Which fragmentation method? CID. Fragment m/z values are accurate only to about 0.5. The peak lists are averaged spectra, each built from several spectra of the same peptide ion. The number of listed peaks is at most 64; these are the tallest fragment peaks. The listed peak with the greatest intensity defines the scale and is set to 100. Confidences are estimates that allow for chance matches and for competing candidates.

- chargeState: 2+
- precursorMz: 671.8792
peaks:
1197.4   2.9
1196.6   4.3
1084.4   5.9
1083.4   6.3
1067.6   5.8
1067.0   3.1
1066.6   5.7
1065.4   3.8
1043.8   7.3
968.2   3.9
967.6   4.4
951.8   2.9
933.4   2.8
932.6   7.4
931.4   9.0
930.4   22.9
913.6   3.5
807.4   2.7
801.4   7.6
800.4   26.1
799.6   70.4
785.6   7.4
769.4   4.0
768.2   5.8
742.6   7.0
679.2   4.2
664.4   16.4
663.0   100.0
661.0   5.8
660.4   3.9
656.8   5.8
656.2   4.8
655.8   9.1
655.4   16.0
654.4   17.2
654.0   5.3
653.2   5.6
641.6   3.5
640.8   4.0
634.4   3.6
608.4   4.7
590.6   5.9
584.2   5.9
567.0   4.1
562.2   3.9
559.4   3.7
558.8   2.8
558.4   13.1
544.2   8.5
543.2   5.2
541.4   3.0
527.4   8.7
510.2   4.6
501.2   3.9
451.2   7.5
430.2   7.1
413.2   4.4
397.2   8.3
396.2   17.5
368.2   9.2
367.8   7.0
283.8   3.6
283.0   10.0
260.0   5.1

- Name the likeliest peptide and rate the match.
  QGNLMGALQAVLK [near certain]

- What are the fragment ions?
  283.0 (b3-NH3), 396.2 (b4-NH3), 413.2 (b4), 430.2 (y4), 527.4 (b5-NH3), 541.4 (y5-NH3), 544.2 (b5), 558.4 (y5), 584.2 (b6-NH3), 654.4 (b7-H2O or y6-NH3), 663.0 (prec-H2O++), 742.6 (y7), 785.6 (b8), 799.6 (y8), 800.4 (y8 isotope), 930.4 (y9), 931.4 (y9 isotope), 967.6 (b10-NH3), 1043.8 (y10), 1066.6 (b11-NH3), 1196.6 (b12), 1197.4 (b12 isotope)

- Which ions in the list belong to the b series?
  b4, b5, b8 and b12.

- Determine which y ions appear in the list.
  y4, y5, y7, y8, y9 and y10.

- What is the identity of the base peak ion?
  m/z 663.0 corresponds to prec-H2O++, i.e. the whole peptide after loss of water.

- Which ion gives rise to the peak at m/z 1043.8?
  The peak at m/z 1043.8 comes from y10, that is, the last 10 residues (LMGALQAVLK), charge 1+.